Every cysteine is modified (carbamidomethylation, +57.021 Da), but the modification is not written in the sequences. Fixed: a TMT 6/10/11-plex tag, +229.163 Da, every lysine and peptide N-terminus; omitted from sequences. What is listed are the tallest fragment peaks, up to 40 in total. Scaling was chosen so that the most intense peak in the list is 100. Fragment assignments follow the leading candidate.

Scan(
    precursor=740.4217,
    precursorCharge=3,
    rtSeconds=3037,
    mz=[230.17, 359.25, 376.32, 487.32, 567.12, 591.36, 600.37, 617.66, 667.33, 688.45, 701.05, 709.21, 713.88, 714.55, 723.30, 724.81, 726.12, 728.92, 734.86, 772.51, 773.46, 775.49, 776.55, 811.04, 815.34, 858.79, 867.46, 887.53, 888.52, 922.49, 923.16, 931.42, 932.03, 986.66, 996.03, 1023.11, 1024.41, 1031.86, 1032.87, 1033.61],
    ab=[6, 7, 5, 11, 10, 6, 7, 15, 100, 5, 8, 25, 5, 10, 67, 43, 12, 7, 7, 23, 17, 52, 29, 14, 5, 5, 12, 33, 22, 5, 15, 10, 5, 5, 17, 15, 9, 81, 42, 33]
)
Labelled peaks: 376.32 -> y1 | 591.36 -> y3 | 775.49 -> y5 | 567.12 -> y6(2+) | 617.66 -> y7(2+) | 667.33 -> y8(2+) | 724.81 -> y9(2+) | 867.46 -> y12(2+) | 931.42 -> y13(2+) | 359.25 -> b1 | 487.32 -> b2 | 600.37 -> b3 | 772.51 -> b5 | 887.53 -> b6 | 986.66 -> b7 | 723.30 -> b9(2+) | 815.34 -> b11(2+) | 713.88 -> b9-18(2+) | 776.55 -> y5+i | 888.52 -> b6+i
Sequence: EQLGDDVTKPSSQK
How sure: confident, 99%
Modifications: only the fixed ones; Molecular formula: C87[13C]12H166N21[15N]3O32; Precursor error: +0.9 ppm; Intensity explained: 58%; Bonds covered: 10 of 13; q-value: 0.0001; Protein: Diacylglycerol kinase eta (DGKH, Q86XP1); Protein positions: 597-610; Observed mass: 2218.243 Da; Residues the ladder does not order: G4-D5, P10-S11, S12-Q13

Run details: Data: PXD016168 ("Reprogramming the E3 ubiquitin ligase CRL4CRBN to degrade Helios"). Sample organism: Homo sapiens. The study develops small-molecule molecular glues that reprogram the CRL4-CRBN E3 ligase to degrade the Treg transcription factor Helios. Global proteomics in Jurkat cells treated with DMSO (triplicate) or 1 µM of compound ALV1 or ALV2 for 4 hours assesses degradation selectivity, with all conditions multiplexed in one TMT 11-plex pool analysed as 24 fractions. The sample: run type: fraction series; strain: Jurkat; material: cells; health: T-cell acute lymphoblastic leukemia cell line; time: 4 hours; tmt channels: vehicle (DMSO) x3, ALV1 1 µM, ALV2 1 µM; fraction: 19. Digestion of the proteins employed trypsin. Instrument and fragmentation method: Orbitrap Fusion Lumos, CID. Fragment m/z values are accurate only to about 0.5.